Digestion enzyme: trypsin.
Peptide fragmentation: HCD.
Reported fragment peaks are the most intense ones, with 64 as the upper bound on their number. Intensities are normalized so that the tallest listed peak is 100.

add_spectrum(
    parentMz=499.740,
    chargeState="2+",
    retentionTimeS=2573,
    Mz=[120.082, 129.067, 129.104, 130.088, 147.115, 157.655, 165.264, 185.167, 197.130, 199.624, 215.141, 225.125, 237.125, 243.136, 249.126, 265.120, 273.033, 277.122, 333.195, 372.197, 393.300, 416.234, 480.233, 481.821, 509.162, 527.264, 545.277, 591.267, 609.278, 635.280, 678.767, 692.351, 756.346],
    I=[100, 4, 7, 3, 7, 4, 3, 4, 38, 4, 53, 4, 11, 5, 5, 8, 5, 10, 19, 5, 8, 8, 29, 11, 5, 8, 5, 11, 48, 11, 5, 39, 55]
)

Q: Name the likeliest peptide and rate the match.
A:
#1 ELFEM[Oxidation]WK, 99%

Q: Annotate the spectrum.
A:
* 120.082 = immonium F
* 129.104 = y1-H2O
* 130.088 = y1-NH3
* 147.115 = y1
* 215.141 = a2
* 225.125 = b2-H2O
* 243.136 = b2
* 249.126 = internal FE-CO
* 277.122 = internal FE
* 333.195 = y2
* 372.197 = b3-H2O
* 416.234 = y3-CH4SO
* 480.233 = y3
* 545.277 = y4-CH4SO
* 591.267 = y4-H2O
* 609.278 = y4
* 692.351 = y5-CH4SO
* 756.346 = y5

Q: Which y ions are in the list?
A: y1, y2, y3, y4 and y5.